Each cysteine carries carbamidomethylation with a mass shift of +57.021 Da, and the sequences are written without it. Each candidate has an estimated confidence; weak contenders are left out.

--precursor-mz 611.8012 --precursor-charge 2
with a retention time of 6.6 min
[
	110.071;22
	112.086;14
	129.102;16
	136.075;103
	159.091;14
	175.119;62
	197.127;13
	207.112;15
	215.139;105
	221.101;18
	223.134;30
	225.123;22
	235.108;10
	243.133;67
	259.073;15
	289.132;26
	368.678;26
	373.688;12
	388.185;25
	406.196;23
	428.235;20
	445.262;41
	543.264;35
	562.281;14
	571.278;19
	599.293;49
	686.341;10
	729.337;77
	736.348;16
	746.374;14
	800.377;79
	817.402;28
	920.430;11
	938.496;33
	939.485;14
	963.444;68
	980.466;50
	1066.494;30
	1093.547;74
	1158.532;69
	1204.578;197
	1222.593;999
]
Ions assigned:
1222.593 → prec
215.139 → a2
136.075 → imm. Y
800.377 → y6-NH3
729.337 → y5-NH3
1093.547 → y8
963.444 → y7-NH3
243.133 → b2
175.119 → y1
980.466 → y7
445.262 → y3
543.264 → y4-NH3
817.402 → y6
388.185 → b3-H2O
406.196 → b3
225.123 → b2-H2O
428.235 → y3-NH3
746.374 → y5
159.091 → imm. W
112.086 → imm. R-NH3
373.688 → y5++
Match: ELYAWDNRR
Assignment confidence: 0.99
Other candidates: nothing close
Mods: none; Molecular formula: C54H79N17O16; Calculated monoisotopic mass: 1221.5891 Da; Explained intensity: 75%; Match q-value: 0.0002; Observed mass: 1221.588 Da

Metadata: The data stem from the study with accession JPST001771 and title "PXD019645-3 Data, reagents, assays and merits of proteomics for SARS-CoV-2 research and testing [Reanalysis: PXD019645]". Sample details: material: cells. enzyme=trypsin. What were the spectra measured on? Orbitrap Fusion Lumos.